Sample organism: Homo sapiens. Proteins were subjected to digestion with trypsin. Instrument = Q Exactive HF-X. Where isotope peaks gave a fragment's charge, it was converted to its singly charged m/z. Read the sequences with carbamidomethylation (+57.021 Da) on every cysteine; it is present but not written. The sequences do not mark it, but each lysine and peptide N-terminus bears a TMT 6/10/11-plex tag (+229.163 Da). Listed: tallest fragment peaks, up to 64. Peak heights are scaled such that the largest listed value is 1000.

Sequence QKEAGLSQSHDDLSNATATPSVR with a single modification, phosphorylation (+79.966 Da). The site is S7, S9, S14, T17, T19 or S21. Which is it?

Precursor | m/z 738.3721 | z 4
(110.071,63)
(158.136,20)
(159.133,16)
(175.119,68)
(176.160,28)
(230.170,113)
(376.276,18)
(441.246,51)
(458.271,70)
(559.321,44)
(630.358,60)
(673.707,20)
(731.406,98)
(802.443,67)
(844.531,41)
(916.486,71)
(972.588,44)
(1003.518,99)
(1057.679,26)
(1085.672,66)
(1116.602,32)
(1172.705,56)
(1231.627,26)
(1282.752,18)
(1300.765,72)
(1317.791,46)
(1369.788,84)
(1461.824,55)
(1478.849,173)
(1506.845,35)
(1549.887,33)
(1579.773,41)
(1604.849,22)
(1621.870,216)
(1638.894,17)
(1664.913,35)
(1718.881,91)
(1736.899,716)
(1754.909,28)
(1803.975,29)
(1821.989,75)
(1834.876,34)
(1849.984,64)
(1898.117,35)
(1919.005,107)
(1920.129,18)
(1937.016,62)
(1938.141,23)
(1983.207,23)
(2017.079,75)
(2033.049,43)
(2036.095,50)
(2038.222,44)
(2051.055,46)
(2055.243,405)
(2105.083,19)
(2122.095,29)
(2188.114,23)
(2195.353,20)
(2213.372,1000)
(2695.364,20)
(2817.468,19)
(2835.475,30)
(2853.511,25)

Judged by b7 at 1172.705 and b8 at 1300.765, the fit is to S9 and not to S7. What is seen for y10 at 1003.518, y11 at 1116.602 and b12 at 1834.876 fits S9 and does not fit S14. Compatible with y7 at 731.406, y9 at 916.486 and y10 at 1003.518: S9. Not compatible: T17. The site is S9, and the peptide is written QKEAGLSQS(ph)HDDLSNATATPSVR.

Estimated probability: 0.98
Marked peaks:
* 110.071 = H immonium
* 175.119 = y1
* 230.170 = intact tag
* 441.246 = y4-NH3
* 458.271 = y4
* 559.321 = y5
* 630.358 = y6
* 731.406 = y7
* 802.443 = y8
* 844.531 = b3
* 916.486 = y9
* 972.588 = b5
* 1003.518 = y10
* 1057.679 = a6
* 1085.672 = b6
* 1116.602 = y11
* 1172.705 = b7
* 1231.627 = y12
* 1282.752 = b8-H2O
* 1300.765 = b8
* 1369.788 = b9-H3PO4
* 1506.845 = b10-H3PO4
* 1621.870 = b11-H3PO4
* 1736.899 = b12-H3PO4
* 1834.876 = b12
* 1849.984 = b13-H3PO4
* 1937.016 = b14-H3PO4
* 2051.055 = b15-H3PO4
* 2122.095 = b16-H3PO4